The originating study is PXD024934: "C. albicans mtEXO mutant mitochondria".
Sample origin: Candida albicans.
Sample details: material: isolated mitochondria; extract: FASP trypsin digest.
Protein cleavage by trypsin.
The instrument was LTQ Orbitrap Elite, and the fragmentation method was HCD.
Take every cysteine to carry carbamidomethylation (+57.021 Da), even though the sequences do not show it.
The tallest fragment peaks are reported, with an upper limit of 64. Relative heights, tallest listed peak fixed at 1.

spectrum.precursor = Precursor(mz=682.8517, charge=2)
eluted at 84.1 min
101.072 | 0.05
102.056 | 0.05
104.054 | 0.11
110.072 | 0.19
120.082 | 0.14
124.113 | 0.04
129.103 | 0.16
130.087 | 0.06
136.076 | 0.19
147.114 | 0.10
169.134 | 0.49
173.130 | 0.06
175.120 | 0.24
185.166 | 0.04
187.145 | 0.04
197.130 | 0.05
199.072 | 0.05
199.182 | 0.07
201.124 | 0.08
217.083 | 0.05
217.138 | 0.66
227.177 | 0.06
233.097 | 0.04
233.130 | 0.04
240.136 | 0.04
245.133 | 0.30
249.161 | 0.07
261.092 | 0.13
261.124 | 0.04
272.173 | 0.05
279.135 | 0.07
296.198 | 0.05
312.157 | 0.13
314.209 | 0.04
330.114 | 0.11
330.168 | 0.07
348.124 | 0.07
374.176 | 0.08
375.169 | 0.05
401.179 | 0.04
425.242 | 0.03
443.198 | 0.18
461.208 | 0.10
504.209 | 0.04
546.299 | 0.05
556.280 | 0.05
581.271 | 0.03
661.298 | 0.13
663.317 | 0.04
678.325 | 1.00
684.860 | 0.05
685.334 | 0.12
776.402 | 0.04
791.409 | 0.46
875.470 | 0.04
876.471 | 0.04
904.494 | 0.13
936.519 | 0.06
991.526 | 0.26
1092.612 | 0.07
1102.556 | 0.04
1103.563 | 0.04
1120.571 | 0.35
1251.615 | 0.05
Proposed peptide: IMESIIPYNER [high]
Modified residues: none | Molecular formula: C60H97N15O19S | Error: +6.0 ppm | Matched intensity: 73% | Bond coverage: 8 of 10 | Neutral mass: 1363.689 Da | Order not shown by the fragments: Y8-E10
Fragment annotation:
| m/z | ion |
|---|---|
| 175.120 | y1 |
| 581.271 | y4 |
| 678.325 | y5 |
| 791.409 | y6 |
| 904.494 | y7 |
| 991.526 | y8 |
| 1120.571 | y9 |
| 1251.615 | y10 |
| 245.133 | b2 |
| 374.176 | b3 |
| 461.208 | b4 |
| 401.179 | y3-17 |
| 661.298 | y5-17 |
| 1102.556 | y9-18 |
| 443.198 | b4-18 |
| 556.280 | b5-18 |
| 217.138 | a2 |
| 173.130 | internal SI-28 |
| 199.072 | internal ES-18 |
| 199.182 | internal II-28 |
| 201.124 | internal SI |
| 217.083 | internal ES |
| 227.177 | internal II |
| 233.097 | internal ME-28 |
| 233.130 | internal PY-28 |
| 261.092 | internal ME |
| 261.124 | internal PY |
| 296.198 | internal SII-18 |
| 312.157 | internal ESI-18 |
| 314.209 | internal SII |
| 330.114 | internal MES-18 |
| 330.168 | internal ESI |
| 348.124 | internal MES |
| 375.169 | internal PYN |
| 504.209 | internal PYNE |
| 102.056 | imm. E |
| 104.054 | imm. M |
| 136.076 | imm. Y |
| 1103.563 | y9-18 isotope |